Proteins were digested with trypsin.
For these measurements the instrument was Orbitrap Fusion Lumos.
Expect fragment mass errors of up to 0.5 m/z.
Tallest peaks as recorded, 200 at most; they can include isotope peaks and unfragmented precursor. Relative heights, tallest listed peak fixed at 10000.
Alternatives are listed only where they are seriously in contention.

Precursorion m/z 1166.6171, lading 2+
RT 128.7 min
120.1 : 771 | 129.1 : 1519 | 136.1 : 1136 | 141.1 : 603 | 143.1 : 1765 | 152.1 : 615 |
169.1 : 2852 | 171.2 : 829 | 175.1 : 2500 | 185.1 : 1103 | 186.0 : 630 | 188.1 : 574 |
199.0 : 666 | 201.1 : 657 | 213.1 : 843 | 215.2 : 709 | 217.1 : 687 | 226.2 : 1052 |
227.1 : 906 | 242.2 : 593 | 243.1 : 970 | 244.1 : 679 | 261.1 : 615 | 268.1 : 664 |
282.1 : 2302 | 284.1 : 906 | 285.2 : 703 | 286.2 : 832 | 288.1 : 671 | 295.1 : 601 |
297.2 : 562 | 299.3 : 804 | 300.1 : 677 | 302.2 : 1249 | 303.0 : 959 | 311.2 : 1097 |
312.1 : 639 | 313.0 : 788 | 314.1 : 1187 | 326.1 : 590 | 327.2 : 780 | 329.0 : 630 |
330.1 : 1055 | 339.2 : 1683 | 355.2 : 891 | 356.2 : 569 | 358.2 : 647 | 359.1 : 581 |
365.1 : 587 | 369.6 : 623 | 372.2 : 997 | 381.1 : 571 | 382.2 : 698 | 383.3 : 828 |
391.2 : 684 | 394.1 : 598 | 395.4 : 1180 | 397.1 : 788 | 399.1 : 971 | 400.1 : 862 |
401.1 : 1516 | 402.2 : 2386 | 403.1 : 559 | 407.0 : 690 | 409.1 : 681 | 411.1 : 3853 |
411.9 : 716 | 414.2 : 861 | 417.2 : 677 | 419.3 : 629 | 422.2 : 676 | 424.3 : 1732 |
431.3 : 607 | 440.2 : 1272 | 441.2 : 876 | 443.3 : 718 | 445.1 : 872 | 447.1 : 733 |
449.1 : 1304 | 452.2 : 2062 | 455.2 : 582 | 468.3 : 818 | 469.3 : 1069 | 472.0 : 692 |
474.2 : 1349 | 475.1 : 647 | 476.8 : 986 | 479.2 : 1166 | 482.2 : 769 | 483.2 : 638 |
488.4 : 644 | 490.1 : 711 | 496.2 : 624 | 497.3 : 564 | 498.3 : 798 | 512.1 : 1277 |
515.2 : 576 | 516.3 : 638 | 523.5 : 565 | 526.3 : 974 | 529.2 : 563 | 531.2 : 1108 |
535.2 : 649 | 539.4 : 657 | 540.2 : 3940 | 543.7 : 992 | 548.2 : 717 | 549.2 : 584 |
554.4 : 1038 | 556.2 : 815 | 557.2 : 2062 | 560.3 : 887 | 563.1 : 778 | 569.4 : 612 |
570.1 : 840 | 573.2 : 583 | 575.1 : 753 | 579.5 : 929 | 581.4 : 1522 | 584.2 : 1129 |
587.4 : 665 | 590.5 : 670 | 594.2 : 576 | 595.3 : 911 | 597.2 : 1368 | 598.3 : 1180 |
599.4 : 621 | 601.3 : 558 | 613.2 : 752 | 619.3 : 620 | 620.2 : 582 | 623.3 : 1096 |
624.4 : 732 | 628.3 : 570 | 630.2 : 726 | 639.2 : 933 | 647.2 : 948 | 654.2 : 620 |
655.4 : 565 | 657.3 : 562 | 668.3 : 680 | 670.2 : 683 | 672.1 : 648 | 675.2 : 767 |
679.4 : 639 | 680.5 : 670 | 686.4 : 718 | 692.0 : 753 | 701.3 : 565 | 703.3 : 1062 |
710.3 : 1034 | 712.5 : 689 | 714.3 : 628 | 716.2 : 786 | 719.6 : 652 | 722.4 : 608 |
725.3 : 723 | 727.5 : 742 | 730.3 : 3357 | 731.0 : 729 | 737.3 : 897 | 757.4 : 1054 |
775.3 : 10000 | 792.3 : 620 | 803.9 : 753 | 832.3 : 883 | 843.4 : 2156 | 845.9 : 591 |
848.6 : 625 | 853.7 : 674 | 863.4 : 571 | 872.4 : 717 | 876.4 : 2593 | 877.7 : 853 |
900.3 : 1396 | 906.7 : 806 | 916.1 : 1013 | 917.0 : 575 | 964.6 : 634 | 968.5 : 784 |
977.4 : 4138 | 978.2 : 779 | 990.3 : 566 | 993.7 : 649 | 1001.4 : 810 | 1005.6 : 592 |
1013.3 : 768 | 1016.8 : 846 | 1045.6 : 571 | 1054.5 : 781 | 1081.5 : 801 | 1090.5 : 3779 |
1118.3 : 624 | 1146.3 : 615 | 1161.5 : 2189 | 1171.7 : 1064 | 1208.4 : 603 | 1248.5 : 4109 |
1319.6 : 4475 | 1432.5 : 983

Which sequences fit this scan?
GIPALEEW(+3.99)LASALTTPFEVQR (confidence 0.90)

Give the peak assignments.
{"120.1": "F immonium", "143.1": "a2", "171.2": "b2", "175.1": "y1", "268.1": "b3", "311.2": "a4", "339.2": "b4", "402.2": "y3", "403.1": "y3 13C", "424.3": "a5", "452.2": "b5", "531.2": "y4", "581.4": "b6 or y10^2", "710.3": "b7", "775.3": "y6", "872.4": "a8", "876.4": "y7", "900.3": "b8", "977.4": "y8", "1081.5": "y19^2", "1090.5": "y9", "1161.5": "y10", "1248.5": "y11", "1319.6": "y12"}